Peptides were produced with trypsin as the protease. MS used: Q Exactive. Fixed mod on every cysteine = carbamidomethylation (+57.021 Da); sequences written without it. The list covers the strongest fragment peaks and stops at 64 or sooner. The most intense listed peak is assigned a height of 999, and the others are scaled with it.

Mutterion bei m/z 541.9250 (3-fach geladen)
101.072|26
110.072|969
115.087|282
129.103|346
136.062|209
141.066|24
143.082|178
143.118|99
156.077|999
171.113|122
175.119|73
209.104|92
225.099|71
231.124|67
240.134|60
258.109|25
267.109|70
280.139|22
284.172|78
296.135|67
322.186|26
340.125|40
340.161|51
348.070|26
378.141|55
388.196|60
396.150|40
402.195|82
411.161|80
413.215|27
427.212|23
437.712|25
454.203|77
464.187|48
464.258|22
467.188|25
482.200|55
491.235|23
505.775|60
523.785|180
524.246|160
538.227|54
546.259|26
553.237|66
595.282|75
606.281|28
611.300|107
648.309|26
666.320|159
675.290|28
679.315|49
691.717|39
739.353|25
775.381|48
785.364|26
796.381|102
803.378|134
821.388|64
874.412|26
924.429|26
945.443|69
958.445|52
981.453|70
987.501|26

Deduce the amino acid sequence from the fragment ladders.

The neutral mass is 1622.753 Da for the 3+ precursor at m/z 541.9250.

From a start of water plus a proton (19.018), the y ions read from the C-terminal end:
y1 156.077: +137.059 = H
y2 284.172: +128.095 = K
y3 413.215: +129.043 = E
y5 679.315: +266.100 = a gap consistent with E + H
y7 821.388: +142.073 = a gap consistent with A + A
y8 958.445: +137.057 = H
From the last y ion to the intact peptide (MH+): 665.32 = a gap that this step does not resolve

b series (read from the N-terminus; start 1.007, a proton):
b2 143.082: +142.075 = a gap consistent with A + A
b3 258.109: +115.027 = D
b5 482.200: +224.091 = a gap consistent with H + S
b6 553.237: +71.037 = A
b7 666.320: +113.083 = L/I
b8 803.378: +137.058 = H
b9 874.412: +71.034 = A
b10 945.443: +71.031 = A

Partial sequence: <gap 142.075>D<gap 224.091>ALHAA<gap 266.100>EKH. Leu and Ile weigh the same, so both are written L.

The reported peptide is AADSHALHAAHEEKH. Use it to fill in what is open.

AA weighs 142.074, for the gap of 142.075.
SH weighs 224.091, for the gap of 224.091.
HE weighs 266.102, for the gap of 266.100.
Peptide mass: 1622.755 Da (calculated).

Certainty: firm
Matched peaks:
imm. H	110.072
a2	115.087
b2	143.082
y1	156.077
int(HA)	209.104
int(SH)	225.099
b3	258.109
int(HE)	267.109
int(HAA)	280.139
y2	284.172
int(SHA)	296.135
int(HAL)	322.186
int(DSH)	340.125
y5++	340.161
int(HEE-H2O)	378.141
int(HEE)	396.150
b8++	402.195
int(ADSH)	411.161
y3	413.215
b9++	437.712
a5	454.203
b5-H2O	464.187
int(AHEE)	467.188
b5	482.200
y4-H2O	524.246
b6	553.237
b12++	606.281
b7-H2O	648.309
b7	666.320
y5	679.315
a8	775.381
b8-H2O	785.364
b8	803.378
y7	821.388
b9	874.412
b10	945.443
y8	958.445